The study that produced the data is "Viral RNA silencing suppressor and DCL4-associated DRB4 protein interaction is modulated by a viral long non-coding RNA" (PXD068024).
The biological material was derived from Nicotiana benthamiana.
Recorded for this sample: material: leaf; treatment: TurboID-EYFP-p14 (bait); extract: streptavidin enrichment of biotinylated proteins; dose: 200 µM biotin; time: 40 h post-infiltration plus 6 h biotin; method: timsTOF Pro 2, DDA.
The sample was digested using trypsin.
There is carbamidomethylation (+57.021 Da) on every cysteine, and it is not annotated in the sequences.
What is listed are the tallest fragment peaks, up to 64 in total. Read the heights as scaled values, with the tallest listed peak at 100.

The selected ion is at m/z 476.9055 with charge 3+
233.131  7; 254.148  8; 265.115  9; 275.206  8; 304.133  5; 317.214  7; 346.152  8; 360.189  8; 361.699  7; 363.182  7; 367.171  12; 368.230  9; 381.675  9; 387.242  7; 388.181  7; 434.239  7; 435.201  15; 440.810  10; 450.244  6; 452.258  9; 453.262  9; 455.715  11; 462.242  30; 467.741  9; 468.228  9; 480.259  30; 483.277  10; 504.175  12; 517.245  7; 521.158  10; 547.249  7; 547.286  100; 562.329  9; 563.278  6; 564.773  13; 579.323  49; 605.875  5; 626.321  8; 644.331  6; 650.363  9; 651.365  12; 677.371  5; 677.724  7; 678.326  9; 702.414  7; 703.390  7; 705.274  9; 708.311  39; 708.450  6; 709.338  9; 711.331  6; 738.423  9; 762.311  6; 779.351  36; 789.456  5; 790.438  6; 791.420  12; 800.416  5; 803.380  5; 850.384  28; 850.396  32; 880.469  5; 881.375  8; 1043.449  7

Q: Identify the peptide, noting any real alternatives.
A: HAASIVAACICQK 99%

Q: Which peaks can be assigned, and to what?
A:
- y3, 435.201
- y5, 708.311
- y6, 779.351
- y7, 850.396
- b4, 367.171
- b5, 480.259
- b6, 579.323
- b7, 650.363
- y5-NH3(2+), 346.152
- b5-H2O, 462.242
- b8-H2O, 703.390
- a5, 452.258

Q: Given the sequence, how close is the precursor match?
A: Computed m/z 476.9077, giving -4.7 ppm error.

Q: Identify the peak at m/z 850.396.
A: The ion y7 gives the peak at m/z 850.396; it corresponds to the last 7 residues (AACICQK), charge 1+.

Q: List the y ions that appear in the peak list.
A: y3, y5, y6 and y7.

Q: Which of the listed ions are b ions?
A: b4, b5, b6 and b7.